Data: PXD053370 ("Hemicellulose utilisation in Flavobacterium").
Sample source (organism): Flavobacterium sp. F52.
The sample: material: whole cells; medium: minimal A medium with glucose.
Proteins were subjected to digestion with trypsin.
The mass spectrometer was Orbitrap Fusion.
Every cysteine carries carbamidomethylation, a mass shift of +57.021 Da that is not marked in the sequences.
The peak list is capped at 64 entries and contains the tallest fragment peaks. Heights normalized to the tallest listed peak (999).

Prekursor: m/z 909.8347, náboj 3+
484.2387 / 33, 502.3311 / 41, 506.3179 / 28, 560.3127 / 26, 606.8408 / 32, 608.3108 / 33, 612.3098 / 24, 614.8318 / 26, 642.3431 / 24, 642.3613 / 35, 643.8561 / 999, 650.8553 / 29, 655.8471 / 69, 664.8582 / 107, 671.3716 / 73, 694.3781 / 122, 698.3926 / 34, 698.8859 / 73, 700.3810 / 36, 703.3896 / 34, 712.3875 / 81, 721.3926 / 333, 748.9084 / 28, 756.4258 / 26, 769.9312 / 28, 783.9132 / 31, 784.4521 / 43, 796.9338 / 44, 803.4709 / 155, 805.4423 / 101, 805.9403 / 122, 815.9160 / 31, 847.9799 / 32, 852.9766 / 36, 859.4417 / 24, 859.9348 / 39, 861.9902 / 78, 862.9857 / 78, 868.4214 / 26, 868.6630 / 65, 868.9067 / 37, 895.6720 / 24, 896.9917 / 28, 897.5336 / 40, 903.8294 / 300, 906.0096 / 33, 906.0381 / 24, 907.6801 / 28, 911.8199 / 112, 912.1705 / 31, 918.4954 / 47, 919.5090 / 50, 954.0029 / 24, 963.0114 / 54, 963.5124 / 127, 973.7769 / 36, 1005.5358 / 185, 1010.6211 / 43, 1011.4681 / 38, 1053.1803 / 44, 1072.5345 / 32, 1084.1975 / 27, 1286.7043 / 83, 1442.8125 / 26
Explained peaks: y12++ at 643.8561 | b15++ at 721.3926 | precursor-H2O+++ at 903.8294 | y9 at 1005.5358 | y7 at 803.4709 | y19-H2O++ at 963.5124 | y13++ at 694.3781 | b17++ isotope at 805.9403 | b17++ at 805.4423 | y12 at 1286.7043 | b15-H2O++ at 712.3875 | b18++ at 861.9902 | b20++ at 963.0114 | y8 at 918.4954 | b17-NH3++ at 796.9338 | b10 at 1010.6211 | b8 at 784.4521 | y4 at 502.3311 | b9 at 897.5336 | b18-H2O++ at 852.9766 | b13++ at 642.3613 | PAISD internal at 484.2387 | b12++ at 606.8408 | y16++ at 815.9160 | b16++ at 769.9312 | b19-NH3++ at 896.9917 | b20-H2O++ at 954.0029 | y17++ at 859.4417
Best hit: LKAGETIALISDAGTPAISDPGFLLTR (confidence 98%)
Calculated monoisotopic mass: 2726.4854 Da
Mass error: -1.2 ppm
Explained intensity: 69%
Cleavages seen: 14 of 26
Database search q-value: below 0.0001
Observed mass: 2726.482 Da